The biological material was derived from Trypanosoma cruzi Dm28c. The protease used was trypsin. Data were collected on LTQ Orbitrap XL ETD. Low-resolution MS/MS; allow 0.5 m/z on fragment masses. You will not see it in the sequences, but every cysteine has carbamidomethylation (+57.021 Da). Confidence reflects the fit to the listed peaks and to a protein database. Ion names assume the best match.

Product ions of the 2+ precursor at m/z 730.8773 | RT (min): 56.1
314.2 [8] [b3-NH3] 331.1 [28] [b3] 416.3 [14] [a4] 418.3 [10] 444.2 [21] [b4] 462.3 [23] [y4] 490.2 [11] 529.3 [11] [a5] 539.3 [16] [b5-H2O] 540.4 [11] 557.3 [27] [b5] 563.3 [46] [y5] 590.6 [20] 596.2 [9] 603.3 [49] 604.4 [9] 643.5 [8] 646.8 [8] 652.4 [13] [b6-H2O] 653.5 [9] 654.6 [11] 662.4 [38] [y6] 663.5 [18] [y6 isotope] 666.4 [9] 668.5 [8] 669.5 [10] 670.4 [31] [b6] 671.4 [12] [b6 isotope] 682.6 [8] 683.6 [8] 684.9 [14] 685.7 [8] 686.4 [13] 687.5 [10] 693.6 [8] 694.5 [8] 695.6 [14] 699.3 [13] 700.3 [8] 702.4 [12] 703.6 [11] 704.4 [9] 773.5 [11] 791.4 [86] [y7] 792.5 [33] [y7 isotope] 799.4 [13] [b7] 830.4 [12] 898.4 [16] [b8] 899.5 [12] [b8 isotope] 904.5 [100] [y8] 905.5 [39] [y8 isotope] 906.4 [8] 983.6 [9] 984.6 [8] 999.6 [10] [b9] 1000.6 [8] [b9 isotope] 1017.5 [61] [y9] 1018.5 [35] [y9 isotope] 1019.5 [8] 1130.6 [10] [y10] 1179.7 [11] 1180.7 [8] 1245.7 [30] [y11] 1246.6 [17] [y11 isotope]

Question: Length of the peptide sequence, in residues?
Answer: It has 13 residues.

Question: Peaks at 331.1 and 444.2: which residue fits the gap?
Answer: It works out to 113.1, which fits leucine or isoleucine (L/I) (residue mass 113.1).

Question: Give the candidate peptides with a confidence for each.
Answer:
  SQDILLEVTDEAK - 99%

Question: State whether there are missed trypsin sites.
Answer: No, none.

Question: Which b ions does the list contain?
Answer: b3, b4, b5, b6, b7, b8 and b9.

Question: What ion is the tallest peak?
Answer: It is y8 at m/z 904.5: the last 8 residues (LEVTDEAK), charge 1+.

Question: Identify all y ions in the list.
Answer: y4, y5, y6, y7, y8, y9, y10 and y11.